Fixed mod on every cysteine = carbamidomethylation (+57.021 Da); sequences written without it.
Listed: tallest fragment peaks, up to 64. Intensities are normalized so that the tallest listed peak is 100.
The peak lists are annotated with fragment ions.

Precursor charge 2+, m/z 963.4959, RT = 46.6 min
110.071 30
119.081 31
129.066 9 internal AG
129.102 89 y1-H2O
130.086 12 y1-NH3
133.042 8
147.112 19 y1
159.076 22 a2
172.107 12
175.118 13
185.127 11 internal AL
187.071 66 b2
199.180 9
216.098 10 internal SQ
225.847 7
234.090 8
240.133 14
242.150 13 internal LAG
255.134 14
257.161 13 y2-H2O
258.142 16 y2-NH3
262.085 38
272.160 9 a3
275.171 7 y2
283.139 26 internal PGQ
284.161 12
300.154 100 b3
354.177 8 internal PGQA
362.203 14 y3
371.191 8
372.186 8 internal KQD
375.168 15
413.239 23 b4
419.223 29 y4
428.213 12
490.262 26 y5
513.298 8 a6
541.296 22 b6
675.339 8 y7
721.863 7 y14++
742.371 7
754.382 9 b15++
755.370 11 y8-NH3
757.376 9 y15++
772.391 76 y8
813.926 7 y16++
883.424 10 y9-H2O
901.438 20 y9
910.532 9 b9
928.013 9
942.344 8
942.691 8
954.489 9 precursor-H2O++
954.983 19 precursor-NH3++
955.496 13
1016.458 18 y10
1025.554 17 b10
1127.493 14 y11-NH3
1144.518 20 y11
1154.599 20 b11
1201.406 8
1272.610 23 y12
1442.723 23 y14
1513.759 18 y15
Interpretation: DALLAGLKQDEPGQAGSQK [near certain]
PTMs: none; Chemical formula: C81H136N24O30; Theoretical neutral mass: 1924.9854 Da; Precursor mass error: -4.2 ppm; Intensity explained: 76%; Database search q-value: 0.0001; Protein: AT-rich interactive domain-containing protein 2 (ARID2, Q68CP9)

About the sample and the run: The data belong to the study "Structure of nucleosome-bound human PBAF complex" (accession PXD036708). The sample under study is from Homo sapiens. Experimental condition: strain: Expi293F; material: purified recombinant PBAF complex bound to acetylated nucleosome; treatment: DSS cross-linking with ADP-BeF3. Digestion enzyme: trypsin. MS2 spectra: HCD, acquired on Q Exactive.